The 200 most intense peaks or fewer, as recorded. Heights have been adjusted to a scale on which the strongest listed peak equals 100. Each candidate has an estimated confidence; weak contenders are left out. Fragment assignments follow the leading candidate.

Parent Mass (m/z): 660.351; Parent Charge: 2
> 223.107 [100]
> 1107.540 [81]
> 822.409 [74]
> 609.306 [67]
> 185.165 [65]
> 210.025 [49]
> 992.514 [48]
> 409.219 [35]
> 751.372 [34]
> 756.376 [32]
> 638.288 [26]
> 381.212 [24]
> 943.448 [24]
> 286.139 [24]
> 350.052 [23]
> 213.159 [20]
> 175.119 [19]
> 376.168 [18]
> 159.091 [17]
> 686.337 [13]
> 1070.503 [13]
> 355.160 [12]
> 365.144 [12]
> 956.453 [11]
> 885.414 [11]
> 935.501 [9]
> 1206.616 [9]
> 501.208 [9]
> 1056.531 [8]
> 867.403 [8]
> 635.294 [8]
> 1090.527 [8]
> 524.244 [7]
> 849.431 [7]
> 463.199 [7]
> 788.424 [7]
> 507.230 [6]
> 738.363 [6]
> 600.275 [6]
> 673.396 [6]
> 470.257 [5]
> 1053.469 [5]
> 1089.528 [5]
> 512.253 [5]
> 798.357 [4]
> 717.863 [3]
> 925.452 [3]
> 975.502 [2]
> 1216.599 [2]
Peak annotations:
175.119	y1
409.219	y3
524.244	y4
638.288	y5
751.372	y6
822.409	y7
935.501	y8
992.514	y9
1107.540	y10
1206.616	y11
213.159	b2
1089.528	y10-18
185.165	a2
286.139	internal DGL
Assignment: IVDGLAINDFSR
Match confidence: confident, 99%
Modified residues: none
Molecular formula: C58H94N16O19
Share of listed intensity explained: 46%
Bonds covered: 10 of 11
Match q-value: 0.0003
Precursor neutral mass: 1318.687 Da
Looks chimeric with: AYHEVPLGFDTLQNSMR, 3+, precursor 659.99. Ions: b4 501.208, y4 507.230, b5 600.275, y5 635.294

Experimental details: Taxon: Salmo salar. Experimental condition: material: blood plasma. Proteins were proteolysed with trypsin. For these measurements the instrument was Q Exactive.